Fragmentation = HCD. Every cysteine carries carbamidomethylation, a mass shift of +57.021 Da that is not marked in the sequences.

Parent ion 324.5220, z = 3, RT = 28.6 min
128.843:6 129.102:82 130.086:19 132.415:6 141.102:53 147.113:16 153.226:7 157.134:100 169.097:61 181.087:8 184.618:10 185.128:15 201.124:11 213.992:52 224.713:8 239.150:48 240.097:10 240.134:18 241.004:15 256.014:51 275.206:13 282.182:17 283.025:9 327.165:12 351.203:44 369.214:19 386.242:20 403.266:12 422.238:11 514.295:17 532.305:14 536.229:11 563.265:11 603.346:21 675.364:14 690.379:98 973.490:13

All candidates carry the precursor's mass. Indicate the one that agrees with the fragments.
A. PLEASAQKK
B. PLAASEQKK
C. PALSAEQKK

PALSAEQKK, listed as C. Matching the b and y ions to the spectrum gives 3 for A, 6 for B and 9 for C.

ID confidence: very strong, 99%
Matched peaks:
| m/z | ion |
|---|---|
| 129.10 | y1-18 |
| 130.09 | y1-17 |
| 141.10 | a2 |
| 147.11 | y1 |
| 157.13 | internal-AL-28 |
| 169.10 | b2 |
| 185.13 | internal-AL |
| 201.12 | internal-LS |
| 275.21 | y2 |
| 282.18 | b3 |
| 351.20 | b4-18 |
| 369.21 | b4 |
| 386.24 | y3-17 |
| 403.27 | y3 |
| 422.24 | b5-18 |
| 514.30 | y4-18 |
| 532.31 | y4 |
| 603.35 | y5 |
| 690.38 | y6 |